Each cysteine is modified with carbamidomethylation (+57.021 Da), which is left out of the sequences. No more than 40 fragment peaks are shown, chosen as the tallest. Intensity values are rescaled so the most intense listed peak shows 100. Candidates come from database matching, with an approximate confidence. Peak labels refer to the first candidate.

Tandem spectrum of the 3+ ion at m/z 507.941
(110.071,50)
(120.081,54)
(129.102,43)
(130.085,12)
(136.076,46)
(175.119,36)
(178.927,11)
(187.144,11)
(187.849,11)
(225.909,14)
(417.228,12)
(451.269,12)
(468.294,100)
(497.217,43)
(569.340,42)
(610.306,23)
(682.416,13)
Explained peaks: y1 +R (175.119), y4 +PPV (468.294), y5 +T (569.340), y6 +L (682.416), b4 (497.217), b5 +L (610.306), y4-NH3 (451.269), imm. H (110.071)
Proposed peptide: HMDILETLTPPVR
Certainty: secure, 99%
Other possibilities: -
Modified residues: none | Elemental formula: C67H112N18O20S | Calculated monoisotopic mass: 1520.8021 Da | Bond coverage: 6 of 12 | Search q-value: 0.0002 | Protein match: Uncharacterized protein (A0A3Q7GLE2) | Residues: 49-61 | Residues the ladder does not order: H1-I4, E6-T7, P10-V12

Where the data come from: The sample was obtained from Solanum lycopersicum. Sample conditions: strain: Micro-Tom; material: stamens from 10 mm floral buds. Cleavage enzyme: trypsin. Data acquired on Q Exactive.